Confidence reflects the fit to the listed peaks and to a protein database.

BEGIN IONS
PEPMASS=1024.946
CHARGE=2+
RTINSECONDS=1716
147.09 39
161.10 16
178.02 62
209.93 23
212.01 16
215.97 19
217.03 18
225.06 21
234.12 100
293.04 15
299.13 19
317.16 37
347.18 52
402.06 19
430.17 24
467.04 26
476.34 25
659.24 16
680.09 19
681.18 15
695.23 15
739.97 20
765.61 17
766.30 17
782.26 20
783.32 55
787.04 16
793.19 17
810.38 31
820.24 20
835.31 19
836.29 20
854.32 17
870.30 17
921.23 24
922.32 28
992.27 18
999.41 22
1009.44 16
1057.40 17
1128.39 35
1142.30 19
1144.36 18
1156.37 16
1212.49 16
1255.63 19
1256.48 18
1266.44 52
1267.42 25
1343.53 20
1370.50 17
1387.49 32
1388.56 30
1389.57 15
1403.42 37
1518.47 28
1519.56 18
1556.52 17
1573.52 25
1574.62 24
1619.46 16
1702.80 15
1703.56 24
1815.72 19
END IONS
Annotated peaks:
| m/z | ion |
|---|---|
| 147.09 | y1 |
| 161.10 | a2 |
| 234.12 | y2 |
| 299.13 | b3-H2O |
| 317.16 | b3 |
| 347.18 | y3 |
| 430.17 | b4 |
| 476.34 | y4 |
| 766.30 | b7-NH3 |
| 783.32 | b7 |
| 810.38 | y14^2 |
| 820.24 | y7 |
| 870.30 | b8 |
| 921.23 | y8 |
| 999.41 | b9 |
| 1128.39 | b10 |
| 1212.49 | b11-NH3 |
| 1266.44 | y11 |
| 1267.42 | y11 isotope |
| 1343.53 | b12 |
| 1403.42 | y12 |
| 1518.47 | y13 |
| 1519.56 | y13 isotope |
| 1556.52 | b14-NH3 |
| 1573.52 | b14 |
| 1574.62 | b14 isotope |
| 1815.72 | b16 |
Top hit: TSQLTDHSEETNS(+27.99)DELSK
Match confidence: moderate
Alternatives: TSQLTDHSEET(+27.99)NSDELSK (very low)

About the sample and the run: The peptides come from proteins digested with trypsin. The technique used to fragment the peptides was HCD. Expect fragment mass errors of up to 0.5 m/z.